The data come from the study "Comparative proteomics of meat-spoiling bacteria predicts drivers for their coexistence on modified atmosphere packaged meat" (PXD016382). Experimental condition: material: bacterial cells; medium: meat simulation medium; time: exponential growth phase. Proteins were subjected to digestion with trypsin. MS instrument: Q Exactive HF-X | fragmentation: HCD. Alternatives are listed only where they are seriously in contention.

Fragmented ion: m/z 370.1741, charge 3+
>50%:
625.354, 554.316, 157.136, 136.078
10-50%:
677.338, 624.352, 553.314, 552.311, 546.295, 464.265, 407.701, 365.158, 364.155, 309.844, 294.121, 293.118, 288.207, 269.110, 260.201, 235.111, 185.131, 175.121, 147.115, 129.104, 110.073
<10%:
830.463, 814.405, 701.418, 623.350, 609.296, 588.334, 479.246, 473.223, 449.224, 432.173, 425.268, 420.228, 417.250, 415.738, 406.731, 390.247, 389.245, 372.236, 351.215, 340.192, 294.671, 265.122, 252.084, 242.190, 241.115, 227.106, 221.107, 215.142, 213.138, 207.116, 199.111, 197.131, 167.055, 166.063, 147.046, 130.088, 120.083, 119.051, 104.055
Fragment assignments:
immonium M: 104.06
immonium H: 110.07
immonium Y: 136.08
y1: 175.12
y2: 288.21
y6 2+: 407.70
y3: 417.25
b3: 432.17
y7 2+: 473.22
y4: 546.30
y5: 677.34
y6: 814.41
Candidates:
1. YMHMEELR 99%
Mods: none | Error: +14.7 ppm | Bond coverage: 7 of 7 | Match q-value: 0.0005 | Order not shown by the fragments: none